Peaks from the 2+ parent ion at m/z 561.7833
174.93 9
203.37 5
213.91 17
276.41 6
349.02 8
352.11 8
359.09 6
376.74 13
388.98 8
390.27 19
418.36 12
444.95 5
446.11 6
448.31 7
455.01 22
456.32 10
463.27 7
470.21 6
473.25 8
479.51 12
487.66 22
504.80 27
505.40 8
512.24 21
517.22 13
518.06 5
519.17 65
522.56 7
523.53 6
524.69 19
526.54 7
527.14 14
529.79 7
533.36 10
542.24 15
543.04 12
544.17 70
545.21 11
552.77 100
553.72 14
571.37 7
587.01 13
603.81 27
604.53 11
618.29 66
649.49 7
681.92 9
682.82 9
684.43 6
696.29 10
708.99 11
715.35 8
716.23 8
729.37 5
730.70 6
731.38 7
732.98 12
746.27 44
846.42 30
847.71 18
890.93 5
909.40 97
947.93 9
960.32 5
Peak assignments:
m/z 552.77: precursor-H2O^2+
m/z 909.40: y7
m/z 618.29: y5
m/z 519.17: y4
m/z 746.27: y6
m/z 512.24: y8^2+
m/z 390.27: y3
m/z 213.91: b2
m/z 174.93: y1
m/z 715.35: b6-H2O
m/z 349.02: a3
m/z 359.09: b3-H2O
m/z 729.37: y6-NH3
Proposed peptide: VNYQVENTR
Assignment confidence: 0.99
Molecular formula: C47H75N15O17
Monoisotopic mass: 1121.5465 Da
Mass error: +4.9 ppm
Share of listed intensity explained: 43%
Bonds covered: 7 of 8
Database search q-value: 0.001
Protein match: DNA-directed RNA polymerase subunit alpha (rpoA, A0A2T5IP77)
Neutral mass: 1121.552 Da
Order not fixed by the main ion series: N7-T8

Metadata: Taxonomy: Trichococcus patagoniensis. The sample: strain: DSM 18806T; material: cells; treatment: growth at 0 °C; extract: French press lysate, in-gel tryptic digest; fraction: gel slice c. Proteolysis: trypsin. Acquisition details: instrument LTQ Orbitrap, fragmentation CID. Expect fragment mass errors of up to 0.5 m/z.